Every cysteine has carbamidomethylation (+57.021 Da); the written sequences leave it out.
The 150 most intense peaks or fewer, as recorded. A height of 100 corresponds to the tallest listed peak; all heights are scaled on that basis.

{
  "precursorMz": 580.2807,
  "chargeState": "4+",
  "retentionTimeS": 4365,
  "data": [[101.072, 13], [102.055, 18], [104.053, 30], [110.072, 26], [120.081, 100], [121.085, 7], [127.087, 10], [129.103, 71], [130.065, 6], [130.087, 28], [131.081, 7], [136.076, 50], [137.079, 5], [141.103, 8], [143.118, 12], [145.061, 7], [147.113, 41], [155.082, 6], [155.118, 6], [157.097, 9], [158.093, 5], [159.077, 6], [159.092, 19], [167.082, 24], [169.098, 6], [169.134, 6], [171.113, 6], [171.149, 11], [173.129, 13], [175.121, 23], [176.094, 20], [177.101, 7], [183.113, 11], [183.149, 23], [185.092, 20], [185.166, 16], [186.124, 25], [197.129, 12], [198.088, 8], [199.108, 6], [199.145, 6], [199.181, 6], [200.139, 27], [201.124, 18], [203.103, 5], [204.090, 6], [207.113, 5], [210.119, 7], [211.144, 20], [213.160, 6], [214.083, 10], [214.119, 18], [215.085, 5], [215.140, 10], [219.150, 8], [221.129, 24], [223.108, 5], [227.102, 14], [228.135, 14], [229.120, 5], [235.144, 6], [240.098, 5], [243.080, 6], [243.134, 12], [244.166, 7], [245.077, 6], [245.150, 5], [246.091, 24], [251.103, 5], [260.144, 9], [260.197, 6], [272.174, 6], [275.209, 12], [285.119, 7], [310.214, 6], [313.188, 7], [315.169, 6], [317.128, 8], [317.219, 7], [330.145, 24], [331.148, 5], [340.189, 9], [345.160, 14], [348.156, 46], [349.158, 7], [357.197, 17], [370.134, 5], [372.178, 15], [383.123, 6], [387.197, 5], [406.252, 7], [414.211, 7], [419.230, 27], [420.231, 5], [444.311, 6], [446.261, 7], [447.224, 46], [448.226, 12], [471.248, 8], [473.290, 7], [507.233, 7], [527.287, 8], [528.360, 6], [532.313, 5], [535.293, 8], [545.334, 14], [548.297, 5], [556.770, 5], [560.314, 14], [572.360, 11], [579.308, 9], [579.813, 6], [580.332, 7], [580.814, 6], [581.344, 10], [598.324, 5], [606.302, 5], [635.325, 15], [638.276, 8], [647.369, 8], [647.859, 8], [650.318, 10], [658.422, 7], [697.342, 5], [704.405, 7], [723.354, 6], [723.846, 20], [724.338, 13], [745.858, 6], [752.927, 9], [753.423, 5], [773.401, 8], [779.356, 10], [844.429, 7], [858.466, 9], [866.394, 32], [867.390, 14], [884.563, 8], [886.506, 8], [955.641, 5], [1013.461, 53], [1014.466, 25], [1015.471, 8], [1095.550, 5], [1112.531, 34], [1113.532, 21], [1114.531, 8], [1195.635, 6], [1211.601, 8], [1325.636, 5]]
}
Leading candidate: PSYVLSGSAMNVVFSEDEMKK
Conf.: firm
Modified residues: none
Precursor error: -1.4 ppm
Cleavages seen: 15 of 20
Species: Homo sapiens
Observed mass: 2317.094 Da
Stretches of unproven order: P1-S2, S6-M10
Peak assignments: {"147.113": "y1", "275.209": "y2", "406.252": "y3", "535.293": "y4", "650.318": "y5", "779.356": "y6", "866.394": "y7", "1013.461": "y8", "507.233": "y8²⁺", "1112.531": "y9", "556.770": "y9²⁺", "1211.601": "y10", "606.302": "y10²⁺", "1325.636": "y11", "185.092": "b2", "348.156": "b3", "447.224": "b4", "560.314": "b5", "129.103": "y1-H2O", "130.087": "y1-NH3", "167.082": "b2-H2O", "330.145": "b3-H2O", "844.429": "b9-H2O", "157.097": "a2", "419.230": "a4", "532.313": "a5", "313.188": "int. NVV", "317.128": "int. AMN", "345.160": "int. MNV", "102.055": "imm E", "104.053": "imm M", "120.081": "imm F", "136.076": "imm Y", "121.085": "imm F isotope", "137.079": "imm Y isotope", "331.148": "b3-H2O isotope", "349.158": "b3 isotope", "420.231": "a4 isotope", "448.226": "b4 isotope", "867.390": "y7 isotope", "1014.466": "y8 isotope", "1015.471": "y8 2nd isotope", "1113.532": "y9 isotope", "1114.531": "y9 2nd isotope"}

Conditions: Sample from Homo sapiens. Recorded for this sample: material: liver tissue; method: LC-MS/MS, Q Exactive HF. The protein sample was treated with trypsin for digestion. Fragmentation | HCD.